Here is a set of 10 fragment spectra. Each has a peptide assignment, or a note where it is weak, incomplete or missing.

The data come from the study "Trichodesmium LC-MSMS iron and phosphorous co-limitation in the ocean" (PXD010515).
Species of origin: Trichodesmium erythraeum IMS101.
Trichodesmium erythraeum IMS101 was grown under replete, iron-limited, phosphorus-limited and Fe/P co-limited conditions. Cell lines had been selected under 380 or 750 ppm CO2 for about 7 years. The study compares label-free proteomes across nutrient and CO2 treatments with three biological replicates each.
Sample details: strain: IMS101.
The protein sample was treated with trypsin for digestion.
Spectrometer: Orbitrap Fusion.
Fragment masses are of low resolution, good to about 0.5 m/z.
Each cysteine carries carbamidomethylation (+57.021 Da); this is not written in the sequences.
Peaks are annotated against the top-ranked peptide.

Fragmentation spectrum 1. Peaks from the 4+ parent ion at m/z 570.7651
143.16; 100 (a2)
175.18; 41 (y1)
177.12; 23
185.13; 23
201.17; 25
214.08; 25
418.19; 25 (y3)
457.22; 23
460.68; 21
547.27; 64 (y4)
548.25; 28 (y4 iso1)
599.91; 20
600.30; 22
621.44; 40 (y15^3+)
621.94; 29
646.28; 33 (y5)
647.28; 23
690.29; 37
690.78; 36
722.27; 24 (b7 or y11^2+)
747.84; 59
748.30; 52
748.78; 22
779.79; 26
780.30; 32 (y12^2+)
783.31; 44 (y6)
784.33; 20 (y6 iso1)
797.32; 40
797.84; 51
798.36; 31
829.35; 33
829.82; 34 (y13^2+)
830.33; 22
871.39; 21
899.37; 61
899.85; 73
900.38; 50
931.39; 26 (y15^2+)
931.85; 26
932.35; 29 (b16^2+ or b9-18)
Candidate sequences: {"GITM[Oxidation]GFVDLM[Oxidation]REDHVEQDR": "90%"}
Share of listed intensity explained: 38%
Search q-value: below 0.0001

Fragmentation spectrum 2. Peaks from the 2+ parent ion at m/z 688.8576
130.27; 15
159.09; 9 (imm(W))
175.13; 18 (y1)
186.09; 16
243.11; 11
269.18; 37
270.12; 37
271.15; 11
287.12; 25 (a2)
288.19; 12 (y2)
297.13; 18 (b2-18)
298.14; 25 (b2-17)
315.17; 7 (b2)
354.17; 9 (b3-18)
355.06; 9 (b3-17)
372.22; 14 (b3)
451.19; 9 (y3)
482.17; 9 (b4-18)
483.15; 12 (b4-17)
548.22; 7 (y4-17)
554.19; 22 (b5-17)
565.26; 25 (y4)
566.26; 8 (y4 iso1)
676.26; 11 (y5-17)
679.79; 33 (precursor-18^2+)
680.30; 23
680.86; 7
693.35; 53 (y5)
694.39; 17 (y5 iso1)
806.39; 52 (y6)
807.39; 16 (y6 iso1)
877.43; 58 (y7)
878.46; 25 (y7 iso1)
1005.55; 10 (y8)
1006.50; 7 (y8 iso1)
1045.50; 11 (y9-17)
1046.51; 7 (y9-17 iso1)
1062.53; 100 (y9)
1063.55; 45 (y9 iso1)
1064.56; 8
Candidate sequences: {"QWGQAIQNYLR": "99%"}
Share of listed intensity explained: 81%
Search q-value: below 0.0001
From protein: Glycosyl transferase, family 2 (Tery_2707, Q111C8)

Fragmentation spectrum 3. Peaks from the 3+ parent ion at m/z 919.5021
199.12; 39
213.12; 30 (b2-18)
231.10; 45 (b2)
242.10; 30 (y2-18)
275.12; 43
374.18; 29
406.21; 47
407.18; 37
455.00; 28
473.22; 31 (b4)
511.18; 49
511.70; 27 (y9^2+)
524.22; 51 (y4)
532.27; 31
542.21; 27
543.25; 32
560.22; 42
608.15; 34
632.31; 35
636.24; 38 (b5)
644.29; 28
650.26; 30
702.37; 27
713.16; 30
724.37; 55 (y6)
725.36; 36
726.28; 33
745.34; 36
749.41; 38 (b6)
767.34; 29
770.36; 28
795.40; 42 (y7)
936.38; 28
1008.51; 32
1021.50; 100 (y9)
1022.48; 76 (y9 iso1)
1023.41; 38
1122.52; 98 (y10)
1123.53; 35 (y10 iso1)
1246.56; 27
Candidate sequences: {"MVIEYLLQGTPLYITPEASLYTLK": "90%"}
Share of listed intensity explained: 44%
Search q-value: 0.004
From protein: Oxidoreductase-like (Tery_0913, Q117L2)

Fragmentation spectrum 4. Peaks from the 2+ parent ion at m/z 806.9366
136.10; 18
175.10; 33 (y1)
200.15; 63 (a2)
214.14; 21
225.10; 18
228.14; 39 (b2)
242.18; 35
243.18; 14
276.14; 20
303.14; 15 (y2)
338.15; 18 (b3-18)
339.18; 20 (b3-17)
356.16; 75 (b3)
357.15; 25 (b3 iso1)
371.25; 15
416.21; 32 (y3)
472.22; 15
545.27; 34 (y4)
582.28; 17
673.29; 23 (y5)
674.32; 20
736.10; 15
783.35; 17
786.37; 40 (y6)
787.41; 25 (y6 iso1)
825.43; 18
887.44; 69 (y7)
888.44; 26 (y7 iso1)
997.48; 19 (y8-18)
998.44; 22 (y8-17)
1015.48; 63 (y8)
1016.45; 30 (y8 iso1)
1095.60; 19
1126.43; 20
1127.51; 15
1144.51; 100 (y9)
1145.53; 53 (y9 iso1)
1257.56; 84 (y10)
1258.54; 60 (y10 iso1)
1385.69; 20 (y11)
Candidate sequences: {"NLQLEQTLQELQR": "99%"}
Share of listed intensity explained: 77%
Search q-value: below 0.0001
From protein: histidine kinase (Tery_3575, Q10YL5)

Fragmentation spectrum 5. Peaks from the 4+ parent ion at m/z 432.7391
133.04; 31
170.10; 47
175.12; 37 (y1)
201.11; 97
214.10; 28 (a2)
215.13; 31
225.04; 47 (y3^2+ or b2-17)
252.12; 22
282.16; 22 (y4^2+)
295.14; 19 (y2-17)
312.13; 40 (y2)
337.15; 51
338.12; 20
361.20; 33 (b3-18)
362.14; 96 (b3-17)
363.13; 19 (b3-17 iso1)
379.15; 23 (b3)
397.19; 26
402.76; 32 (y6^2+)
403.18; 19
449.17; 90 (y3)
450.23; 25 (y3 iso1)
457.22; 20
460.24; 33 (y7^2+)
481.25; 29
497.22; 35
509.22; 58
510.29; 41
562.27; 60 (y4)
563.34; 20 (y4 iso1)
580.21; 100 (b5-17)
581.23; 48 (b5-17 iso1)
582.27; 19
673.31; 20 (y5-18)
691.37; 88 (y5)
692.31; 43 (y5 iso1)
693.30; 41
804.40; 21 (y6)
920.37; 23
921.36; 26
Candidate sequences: {"QLHFALVDIELHHR": "99%"}
Share of listed intensity explained: 60%
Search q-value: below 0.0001
From protein: oligopeptidase A (Tery_4649, Q10VV5)

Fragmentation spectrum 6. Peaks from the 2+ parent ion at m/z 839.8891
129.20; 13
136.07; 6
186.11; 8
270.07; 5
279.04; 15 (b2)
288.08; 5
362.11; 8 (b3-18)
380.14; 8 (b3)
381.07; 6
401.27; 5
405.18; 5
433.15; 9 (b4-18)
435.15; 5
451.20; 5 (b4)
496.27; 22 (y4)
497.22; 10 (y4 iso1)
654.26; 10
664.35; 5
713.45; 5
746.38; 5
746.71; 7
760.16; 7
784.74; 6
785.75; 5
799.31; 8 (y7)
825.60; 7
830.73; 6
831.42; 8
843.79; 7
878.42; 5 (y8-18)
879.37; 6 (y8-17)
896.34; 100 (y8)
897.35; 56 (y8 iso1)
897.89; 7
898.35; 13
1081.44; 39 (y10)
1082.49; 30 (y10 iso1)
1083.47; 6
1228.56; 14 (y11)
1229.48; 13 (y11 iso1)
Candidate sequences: {"YDTAFGKPSTDAYSR": "99%"}
Share of listed intensity explained: 68%
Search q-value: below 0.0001
From protein: Glucose-6-phosphate 1-dehydrogenase (zwf, Q118F3)

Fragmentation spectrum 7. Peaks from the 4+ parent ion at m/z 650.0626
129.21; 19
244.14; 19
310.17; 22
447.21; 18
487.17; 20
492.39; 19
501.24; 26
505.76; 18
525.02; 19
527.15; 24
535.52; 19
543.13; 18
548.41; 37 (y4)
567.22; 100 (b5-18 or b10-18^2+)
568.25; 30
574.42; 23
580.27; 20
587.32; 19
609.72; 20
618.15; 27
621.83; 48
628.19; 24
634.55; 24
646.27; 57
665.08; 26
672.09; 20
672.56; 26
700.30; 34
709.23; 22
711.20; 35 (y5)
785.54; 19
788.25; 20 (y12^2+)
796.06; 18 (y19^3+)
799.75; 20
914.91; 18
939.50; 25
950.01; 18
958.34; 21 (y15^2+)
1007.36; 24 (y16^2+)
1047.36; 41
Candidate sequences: {"DPEDKPPKDKEEHNNLYQCLK": "90%"}
Share of listed intensity explained: 24%
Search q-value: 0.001
From protein: Peptidase S8 and S53, subtilisin, kexin, sedolisin (Tery_4393, Q10WJ3)

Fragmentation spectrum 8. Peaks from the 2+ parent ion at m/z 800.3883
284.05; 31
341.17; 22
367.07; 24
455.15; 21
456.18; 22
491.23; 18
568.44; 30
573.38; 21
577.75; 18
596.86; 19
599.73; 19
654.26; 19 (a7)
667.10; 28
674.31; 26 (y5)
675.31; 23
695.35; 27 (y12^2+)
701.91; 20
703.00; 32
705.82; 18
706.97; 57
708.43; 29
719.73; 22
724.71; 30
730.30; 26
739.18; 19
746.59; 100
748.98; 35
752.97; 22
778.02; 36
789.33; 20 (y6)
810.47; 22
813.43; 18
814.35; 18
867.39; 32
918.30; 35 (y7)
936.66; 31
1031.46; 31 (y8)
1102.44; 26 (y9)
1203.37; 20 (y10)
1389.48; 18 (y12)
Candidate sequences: {"IPADTAIEDCPIER": "90%"}
Share of listed intensity explained: 20%
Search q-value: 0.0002
From protein: Uncharacterized protein (Tery_2139, Q113F1)

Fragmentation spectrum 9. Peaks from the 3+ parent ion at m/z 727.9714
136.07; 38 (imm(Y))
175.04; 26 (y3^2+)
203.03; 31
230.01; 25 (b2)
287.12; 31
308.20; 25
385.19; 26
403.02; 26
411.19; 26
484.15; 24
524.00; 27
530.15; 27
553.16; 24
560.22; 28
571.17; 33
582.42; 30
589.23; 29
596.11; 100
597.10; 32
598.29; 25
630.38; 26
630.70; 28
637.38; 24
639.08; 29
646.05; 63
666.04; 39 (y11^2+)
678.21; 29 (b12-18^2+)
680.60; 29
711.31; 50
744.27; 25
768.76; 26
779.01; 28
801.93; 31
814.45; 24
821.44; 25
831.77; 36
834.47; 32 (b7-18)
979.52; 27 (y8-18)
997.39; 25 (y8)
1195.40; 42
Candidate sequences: {"TQTLFTCDAFGMHYCSDK": "60%"}

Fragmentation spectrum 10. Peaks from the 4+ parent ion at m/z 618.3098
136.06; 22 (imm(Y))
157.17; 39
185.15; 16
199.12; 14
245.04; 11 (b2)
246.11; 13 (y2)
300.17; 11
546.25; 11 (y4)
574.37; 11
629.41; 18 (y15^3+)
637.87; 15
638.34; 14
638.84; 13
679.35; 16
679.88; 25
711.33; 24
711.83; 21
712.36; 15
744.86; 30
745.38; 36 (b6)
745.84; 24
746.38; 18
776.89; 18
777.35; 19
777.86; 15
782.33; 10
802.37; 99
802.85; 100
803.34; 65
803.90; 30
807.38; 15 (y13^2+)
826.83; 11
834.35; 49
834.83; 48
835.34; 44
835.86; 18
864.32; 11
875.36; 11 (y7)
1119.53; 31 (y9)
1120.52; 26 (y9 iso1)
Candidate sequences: {"EDLINCINNHKPFEISHYVK": "90%"}
Share of listed intensity explained: 19%
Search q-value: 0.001
From protein: Methyltransferase type 11 (Tery_2390, Q112G6)